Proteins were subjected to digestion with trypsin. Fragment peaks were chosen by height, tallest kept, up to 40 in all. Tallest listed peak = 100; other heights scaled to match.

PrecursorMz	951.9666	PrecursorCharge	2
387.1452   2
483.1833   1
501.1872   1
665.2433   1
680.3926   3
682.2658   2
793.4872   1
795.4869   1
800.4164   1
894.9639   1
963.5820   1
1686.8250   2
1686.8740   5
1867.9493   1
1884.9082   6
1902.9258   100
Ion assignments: [(680.3926, "y5"), (793.4872, "y6 +L"), (963.5820, "y8 +GL"), (800.4164, "y13²⁺"), (1686.8740, "y14 +S"), (682.2658, "b6"), (387.1452, "b4-H2O"), (501.1872, "b5-H2O"), (665.2433, "b6-NH3"), (1902.9258, "p")]
Shortlist:
- DTSTNYQ(+0.98)EGLLELYKK	probable
Modified residues: deamidation on Q7
Chemical formula: C84H131N19O31
Precursor mass error: -3.8 ppm
Bond coverage: 6 of 15
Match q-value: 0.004
Observed mass: 1901.919 Da
Stretches of unproven order: D1-T2, T4-Y6, Q7-E8, G9-L10, E12-K16